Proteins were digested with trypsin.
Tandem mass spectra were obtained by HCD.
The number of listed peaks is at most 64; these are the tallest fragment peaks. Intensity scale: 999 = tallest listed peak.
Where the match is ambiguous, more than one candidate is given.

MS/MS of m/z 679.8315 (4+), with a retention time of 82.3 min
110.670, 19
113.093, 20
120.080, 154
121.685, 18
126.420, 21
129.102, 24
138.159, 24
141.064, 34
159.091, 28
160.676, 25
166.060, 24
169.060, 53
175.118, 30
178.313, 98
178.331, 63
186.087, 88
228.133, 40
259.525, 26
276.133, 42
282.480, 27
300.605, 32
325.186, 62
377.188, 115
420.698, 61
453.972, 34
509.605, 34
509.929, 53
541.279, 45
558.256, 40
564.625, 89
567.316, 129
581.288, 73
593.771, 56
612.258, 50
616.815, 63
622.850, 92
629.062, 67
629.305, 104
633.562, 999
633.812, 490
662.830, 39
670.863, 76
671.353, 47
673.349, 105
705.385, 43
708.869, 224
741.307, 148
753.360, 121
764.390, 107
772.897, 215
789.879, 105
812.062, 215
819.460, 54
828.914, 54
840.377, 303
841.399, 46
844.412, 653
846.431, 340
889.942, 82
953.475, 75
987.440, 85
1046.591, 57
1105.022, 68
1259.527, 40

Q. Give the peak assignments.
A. 633.562 -> y23^4+; 844.412 -> y23^3+; 633.812 -> y23^4+ isotope; 846.431 -> y15^2+; 708.869 -> y13^2+; 812.062 -> y22^3+; 772.897 -> y14^2+; 120.080 -> immonium F; 753.360 -> y6; 377.188 -> y6^2+; 764.390 -> y14-NH3^2+; 673.349 -> y12^2+; 564.625 -> y15^3+; 186.087 -> b2; 953.475 -> y8; 581.288 -> y10^2+; 1105.022 -> y20^2+; 616.815 -> y11^2+; 420.698 -> y7^2+; 169.060 -> b2-NH3; 612.258 -> int. PPQSSD; 541.279 -> y4; 276.133 -> int. FQ; 175.118 -> y1

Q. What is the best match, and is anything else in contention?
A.
  ANPPQSSDEVFQALAHALSPDQTHR (confident, 99%)